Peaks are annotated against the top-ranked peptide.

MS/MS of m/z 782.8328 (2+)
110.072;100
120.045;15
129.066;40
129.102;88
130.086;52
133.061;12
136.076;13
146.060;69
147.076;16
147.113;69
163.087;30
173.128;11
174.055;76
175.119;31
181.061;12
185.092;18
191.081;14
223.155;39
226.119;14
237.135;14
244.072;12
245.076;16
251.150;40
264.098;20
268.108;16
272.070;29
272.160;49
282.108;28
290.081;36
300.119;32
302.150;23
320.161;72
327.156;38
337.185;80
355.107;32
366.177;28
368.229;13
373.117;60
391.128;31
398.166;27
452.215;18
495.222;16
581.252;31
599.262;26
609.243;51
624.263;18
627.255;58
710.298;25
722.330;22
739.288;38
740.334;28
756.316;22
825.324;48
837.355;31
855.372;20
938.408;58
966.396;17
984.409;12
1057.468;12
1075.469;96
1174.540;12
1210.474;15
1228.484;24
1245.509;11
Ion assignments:
y1: 147.113
y2: 337.185
y3: 452.215
y4: 581.252
y5: 710.298
y6: 825.324
y7: 938.408
y8: 1075.469
y9: 1174.540
b2: 290.081
b3: 391.128
b5: 627.255
b6: 740.334
b7: 855.372
b8: 984.409
b10: 1228.484
y1-H2O: 129.102
y1-NH3: 130.086
y2-NH3: 320.161
y8-H2O: 1057.468
b2-H2O: 272.070
b3-H2O: 373.117
b5-H2O: 609.243
b6-H2O: 722.330
b7-H2O: 837.355
b8-H2O: 966.396
b10-H2O: 1210.474
a5: 599.262
internal HI-CO: 223.155
internal VH: 237.135
internal DE: 245.076
internal HI: 251.150
internal HID: 366.177
internal HIDE: 495.222
immonium H: 110.072
Candidates:
1) EC(+57.02)TVHIDEEDW(+3.99)K (very likely)
PTMs: carbamidomethylation on C2 and oxidation to kynurenine on W11 | Molecular formula: C65H97N17O26S | Calculated monoisotopic mass: 1563.6511 Da | Backbone bonds with an ion: 10 of 11 | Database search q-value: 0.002 | Measured neutral mass: 1563.651 Da

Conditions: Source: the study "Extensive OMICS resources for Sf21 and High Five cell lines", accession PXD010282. Species listed for the study: Spodoptera frugiperda and Trichoplusia ni. The sample: strain: Sf21; material: cells; extract: tryptic peptides, high pH reversed-phase prefractionated; method: MaxQuant Andromeda peak list, HCD FTMS. Digestion: trypsin. Multiply charged fragments may be listed at their singly charged m/z, since the data were charge-deconvoluted.